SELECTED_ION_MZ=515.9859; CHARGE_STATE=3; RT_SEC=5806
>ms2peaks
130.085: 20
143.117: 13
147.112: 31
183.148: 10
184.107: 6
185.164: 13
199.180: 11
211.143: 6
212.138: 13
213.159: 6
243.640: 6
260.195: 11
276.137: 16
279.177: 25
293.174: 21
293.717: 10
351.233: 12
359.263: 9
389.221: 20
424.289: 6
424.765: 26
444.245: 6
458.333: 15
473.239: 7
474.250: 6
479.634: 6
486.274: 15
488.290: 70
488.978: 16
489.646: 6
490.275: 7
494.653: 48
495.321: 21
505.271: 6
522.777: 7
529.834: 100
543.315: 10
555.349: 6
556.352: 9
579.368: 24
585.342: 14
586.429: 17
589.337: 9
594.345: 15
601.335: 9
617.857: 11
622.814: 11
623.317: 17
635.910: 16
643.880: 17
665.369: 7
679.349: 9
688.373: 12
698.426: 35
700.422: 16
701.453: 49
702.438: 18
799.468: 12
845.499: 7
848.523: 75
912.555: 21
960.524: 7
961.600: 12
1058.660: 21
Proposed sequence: M(ox)KLVPLFDKVVLK
Estimated probability: 0.99
Next best: n/a
Modifications: oxidation on M1
Chemical formula: C74H128N16O17S
Precursor error: -0.3 ppm
Cleavages seen: 11 of 12
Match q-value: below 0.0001
Peak labels: y9++ 529.834, y7 848.523, b4 488.290, y6 701.453, precursor-CH4SO+++ 494.653, b6 698.426, y1 147.112, y7++ 424.765, y10++ 579.368, y9 1058.660, b5++ 293.174, b3 389.221, y1-NH3 130.085, b11++ 643.880, y5 586.429, b2 276.137, b12++ 700.422, y11++ 635.910, b10++ 594.345, y4 458.333, b5 585.342, b2-CH4SO 212.138, internal LV-CO 185.164, y8 961.600, y6++ 351.233, y2 260.195, internal PL-CO 183.148, y5++ 293.717, y3 359.263, internal PLFDK 601.335, internal PLFD 473.239, b8 960.524, b7 845.499, b4-CH4SO 424.289, internal LV 213.159, internal PL 211.143

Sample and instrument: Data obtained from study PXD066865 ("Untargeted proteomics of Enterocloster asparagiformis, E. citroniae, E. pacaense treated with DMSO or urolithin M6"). Sample details: material: cell lysate; treatment: vehicle (DMSO); time: 4 h. The proteins had been digested by trypsin. Acquisition was done on Orbitrap Fusion.